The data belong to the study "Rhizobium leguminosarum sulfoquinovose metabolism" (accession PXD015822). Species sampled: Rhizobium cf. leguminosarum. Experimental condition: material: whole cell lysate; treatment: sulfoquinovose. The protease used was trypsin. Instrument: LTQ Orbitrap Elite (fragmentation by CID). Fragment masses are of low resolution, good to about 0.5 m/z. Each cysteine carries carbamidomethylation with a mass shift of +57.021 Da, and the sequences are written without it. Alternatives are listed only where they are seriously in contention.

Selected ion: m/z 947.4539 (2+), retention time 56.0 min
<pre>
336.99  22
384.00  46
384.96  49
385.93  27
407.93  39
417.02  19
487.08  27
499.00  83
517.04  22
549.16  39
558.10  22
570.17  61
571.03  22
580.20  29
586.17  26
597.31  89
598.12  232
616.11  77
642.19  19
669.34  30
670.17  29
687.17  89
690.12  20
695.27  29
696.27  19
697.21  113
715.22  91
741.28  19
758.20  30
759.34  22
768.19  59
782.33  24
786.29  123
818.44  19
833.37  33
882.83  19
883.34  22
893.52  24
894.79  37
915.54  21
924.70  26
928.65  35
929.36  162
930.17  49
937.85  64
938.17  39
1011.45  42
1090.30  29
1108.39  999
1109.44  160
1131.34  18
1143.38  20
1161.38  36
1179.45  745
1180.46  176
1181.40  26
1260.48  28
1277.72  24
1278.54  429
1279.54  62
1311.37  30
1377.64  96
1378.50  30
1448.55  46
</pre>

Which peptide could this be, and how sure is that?
1. EAGCVVVAPTQSDYLER - 0.99

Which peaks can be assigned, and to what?
499.00 b5-H2O, 517.04 b5, 580.20 y4, 598.12 b6-H2O, 616.11 b6, 687.17 a7, 695.27 y5, 697.21 b7-H2O, 715.22 b7, 768.19 b8-H2O, 782.33 y6, 786.29 b8, 883.34 b9, 1011.45 y8, 1108.39 y9, 1109.44 y9 isotope, 1161.38 y10-H2O, 1179.45 y10, 1180.46 y10 isotope, 1260.48 y11-H2O, 1278.54 y11, 1279.54 y11 isotope, 1377.64 y12, 1378.50 y12 isotope